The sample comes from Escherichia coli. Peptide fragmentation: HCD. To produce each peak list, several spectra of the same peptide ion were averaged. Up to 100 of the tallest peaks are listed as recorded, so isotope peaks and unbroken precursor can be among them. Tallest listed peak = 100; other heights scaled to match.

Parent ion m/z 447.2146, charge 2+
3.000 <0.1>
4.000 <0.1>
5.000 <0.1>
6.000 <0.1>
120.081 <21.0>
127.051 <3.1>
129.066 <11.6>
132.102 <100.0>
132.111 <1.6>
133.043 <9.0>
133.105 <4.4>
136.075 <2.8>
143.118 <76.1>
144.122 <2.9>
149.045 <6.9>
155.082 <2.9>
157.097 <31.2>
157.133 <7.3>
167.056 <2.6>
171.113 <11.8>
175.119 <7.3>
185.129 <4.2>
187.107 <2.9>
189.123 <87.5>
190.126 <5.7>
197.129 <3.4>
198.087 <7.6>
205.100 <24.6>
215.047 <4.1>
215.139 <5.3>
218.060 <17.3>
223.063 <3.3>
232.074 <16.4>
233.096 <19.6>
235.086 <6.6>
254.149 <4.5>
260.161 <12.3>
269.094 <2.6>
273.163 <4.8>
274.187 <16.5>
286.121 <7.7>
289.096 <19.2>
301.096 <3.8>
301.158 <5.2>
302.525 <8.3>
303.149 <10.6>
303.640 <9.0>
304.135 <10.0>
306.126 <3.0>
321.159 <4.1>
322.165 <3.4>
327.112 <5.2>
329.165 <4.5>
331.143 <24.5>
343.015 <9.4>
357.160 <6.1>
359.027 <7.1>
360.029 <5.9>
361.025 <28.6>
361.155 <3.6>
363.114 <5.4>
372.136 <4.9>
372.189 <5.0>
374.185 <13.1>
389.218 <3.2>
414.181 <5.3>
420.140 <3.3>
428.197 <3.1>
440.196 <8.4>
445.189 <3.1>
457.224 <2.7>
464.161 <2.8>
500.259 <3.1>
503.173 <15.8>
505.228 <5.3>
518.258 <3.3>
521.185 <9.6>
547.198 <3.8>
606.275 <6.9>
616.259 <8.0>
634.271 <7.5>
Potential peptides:
#1 TMAC[Carbamidomethyl]GIAGL	99%
Mods: carbamidomethylation on C4
Elemental formula: C36H64N10O12S2
Backbone bonds with an ion: 7 of 8
Order not shown by the fragments: T1-M2
Explained peaks: y1 (132.102), y2 (189.123), a2 (205.100), C[Carbamidomethyl]GI internal (331.143), b2 (233.096), AC[Carbamidomethyl]G internal (289.096), b5-H2O (503.173), y3 (260.161), y2-H2O (171.113), b3 (304.135), b5 (521.185), immonium C(cam) (133.043), b6-H2O (616.259), b3-H2O (286.121), b6 (634.271), a6 (606.275), y2 13C (190.126), MAC[Carbamidomethyl] internal (363.114), y1 13C (133.105), MAC[Carbamidomethyl]G internal (420.140), b4 (464.161)